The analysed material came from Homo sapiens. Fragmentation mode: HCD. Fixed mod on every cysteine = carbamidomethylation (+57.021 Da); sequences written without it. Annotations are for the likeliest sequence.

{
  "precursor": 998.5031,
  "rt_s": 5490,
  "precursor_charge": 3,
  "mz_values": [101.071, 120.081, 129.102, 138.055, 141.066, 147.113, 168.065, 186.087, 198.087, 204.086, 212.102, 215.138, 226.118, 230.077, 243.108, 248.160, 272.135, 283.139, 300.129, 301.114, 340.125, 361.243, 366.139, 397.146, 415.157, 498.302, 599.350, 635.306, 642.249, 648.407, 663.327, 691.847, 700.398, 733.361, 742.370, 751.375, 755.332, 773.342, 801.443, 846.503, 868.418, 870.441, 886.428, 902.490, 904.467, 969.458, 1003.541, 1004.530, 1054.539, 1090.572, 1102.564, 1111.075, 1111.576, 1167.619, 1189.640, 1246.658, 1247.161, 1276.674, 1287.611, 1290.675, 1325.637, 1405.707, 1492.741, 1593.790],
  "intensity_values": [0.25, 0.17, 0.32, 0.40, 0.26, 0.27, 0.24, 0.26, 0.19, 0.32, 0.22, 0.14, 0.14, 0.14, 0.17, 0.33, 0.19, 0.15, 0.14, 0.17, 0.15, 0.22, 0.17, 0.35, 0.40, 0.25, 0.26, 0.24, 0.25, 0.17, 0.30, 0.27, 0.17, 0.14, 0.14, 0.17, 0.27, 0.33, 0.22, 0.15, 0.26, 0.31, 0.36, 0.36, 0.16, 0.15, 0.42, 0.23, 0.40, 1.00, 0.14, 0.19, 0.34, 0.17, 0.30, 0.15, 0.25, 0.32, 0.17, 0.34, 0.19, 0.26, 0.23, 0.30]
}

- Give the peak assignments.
  y1 = 147.113, y2 = 248.160, y3 = 361.243, y4 = 498.302, y5 = 599.350, y6 = 700.398, y7 = 801.443, y8 = 902.490, y9 = 1003.541, y10 = 1090.572, y11 = 1189.640, y12 = 1276.674, y13 = 1405.707, y14 = 1492.741, y15 = 1593.790, y17 2+ = 904.467, y20 2+ = 1054.539, y21 2+ = 1111.075, y22 2+ = 1167.619, y24 2+ = 1246.658, b3 = 186.087, b4 = 243.108, b5 = 300.129, b6 = 415.157, b10 = 773.342, b11 = 886.428, b15 = 1287.611, y1-H2O = 129.102, y21-NH3 2+ = 1102.564, b6-H2O = 397.146, b9-H2O = 642.249, b10-H2O = 755.332, b11-H2O = 868.418, b12-H2O = 969.458, a5 = 272.135, TL internal = 215.138, GGD internal = 230.077, AGGD internal = 301.114, immonium Q = 101.071, y21 2+ isotope = 1111.576, y24 2+ isotope = 1247.161

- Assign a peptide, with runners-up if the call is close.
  {"GGAGGDSGTLLTAQTITSESVSTTTTTHITK": "almost certain"}

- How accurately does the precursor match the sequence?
  The calculated value is m/z 998.5018, and the resulting error is +1.3 ppm.

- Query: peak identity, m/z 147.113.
  The ion y1 accounts for m/z 147.113: the last residue (K), charge 1+.

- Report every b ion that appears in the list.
  b3, b4, b5, b6, b10, b11 and b15.

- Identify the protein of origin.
  Band 4.1-like protein 2 (EPB41L2, O43491), residues 913 to 943.